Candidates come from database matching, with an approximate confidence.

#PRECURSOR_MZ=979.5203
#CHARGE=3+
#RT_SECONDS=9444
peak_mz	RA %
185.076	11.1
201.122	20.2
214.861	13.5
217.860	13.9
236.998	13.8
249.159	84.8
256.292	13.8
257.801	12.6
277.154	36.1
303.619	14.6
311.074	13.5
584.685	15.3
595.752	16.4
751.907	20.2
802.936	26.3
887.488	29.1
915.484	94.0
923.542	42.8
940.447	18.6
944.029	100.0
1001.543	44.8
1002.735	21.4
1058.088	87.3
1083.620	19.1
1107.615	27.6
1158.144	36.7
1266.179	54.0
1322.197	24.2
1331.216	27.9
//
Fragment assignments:
- internal TV, 201.122
- a2, 249.159
- b2, 277.154
- y14^2+, 751.907
- y17^2+, 887.488
- y9, 923.542
- y18^2+, 944.029
- y19^2+, 1001.543
- y20^2+, 1058.088
- y21^2+, 1107.615
- y22^2+, 1158.144
- y24^2+, 1266.179
- y25-17^2+, 1322.197
Candidates:
1. YLETDTVLDIAVTPNRPDALSHLGVAR (highly likely)
PTMs: none
Chemical formula: C129H210N36O42
Theoretical neutral mass: 2935.5403 Da
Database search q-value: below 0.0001
Precursor neutral mass: 2935.539 Da

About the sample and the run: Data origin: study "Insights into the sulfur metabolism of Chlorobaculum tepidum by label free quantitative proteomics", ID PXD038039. The sample was obtained from Chlorobaculum tepidum TLS. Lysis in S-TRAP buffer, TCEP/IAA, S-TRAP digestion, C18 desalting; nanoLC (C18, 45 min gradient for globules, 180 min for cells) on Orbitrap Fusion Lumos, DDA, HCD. Recorded for this sample: material: whole cell lysate; time: 40 hours post incubation. Digestion of the proteins employed trypsin. The technique used to fragment the peptides was HCD.